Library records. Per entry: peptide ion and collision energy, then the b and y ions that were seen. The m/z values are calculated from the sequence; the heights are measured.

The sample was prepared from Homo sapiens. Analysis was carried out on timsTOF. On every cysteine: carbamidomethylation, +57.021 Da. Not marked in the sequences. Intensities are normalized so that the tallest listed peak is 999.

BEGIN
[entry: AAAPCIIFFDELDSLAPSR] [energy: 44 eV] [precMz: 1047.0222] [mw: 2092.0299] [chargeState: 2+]
(359.204, 803) (y3)
(430.241, 999) (y4)
(584.286, 830) (b6)
(697.370, 722) (b7)
(745.384, 562) (y7)
(858.468, 758) (y8)
(991.507, 508) (b9)
(1106.534, 518) (b10)
(1249.606, 437) (y11)
(1509.758, 339) (y13)
END

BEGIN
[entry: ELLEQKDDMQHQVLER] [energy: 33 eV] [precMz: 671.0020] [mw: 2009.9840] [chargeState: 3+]
(243.134, 132) (b2)
(356.218, 186) (b3)
(391.219, 156) (y6(2+))
(417.246, 87) (y3)
(455.249, 209) (y7(2+))
(485.261, 209) (b4)
(516.314, 261) (y4)
(520.769, 397) (y8(2+))
(578.282, 211) (y9(2+))
(613.319, 118) (b5)
(635.796, 211) (y10(2+))
(644.373, 207) (y5)
(684.317, 148) (b11(2+))
(699.843, 170) (y11(2+))
(748.346, 237) (b12(2+))
(763.873, 545) (y12(2+))
(781.432, 193) (y6)
(828.394, 999) (y13(2+))
(856.441, 85) (b7)
(884.936, 334) (y14(2+))
(909.490, 99) (y7)
(918.943, 229) (b15(2+))
(941.478, 190) (y15(2+))
(971.468, 265) (b8)
(1040.531, 158) (y8)
(1102.509, 245) (b9)
(1230.567, 97) (b10)
(1270.584, 81) (y10)
END

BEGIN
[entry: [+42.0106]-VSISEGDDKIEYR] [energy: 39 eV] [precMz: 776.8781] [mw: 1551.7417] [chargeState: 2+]
(229.118, 999) (b2)
(338.182, 778) (y2)
(580.309, 320) (y4)
(823.431, 198) (y6)
(845.352, 420) (b8)
(995.479, 762) (y8)
(1124.522, 252) (y9)
(1211.554, 229) (y10)
(1324.638, 252) (y11)
END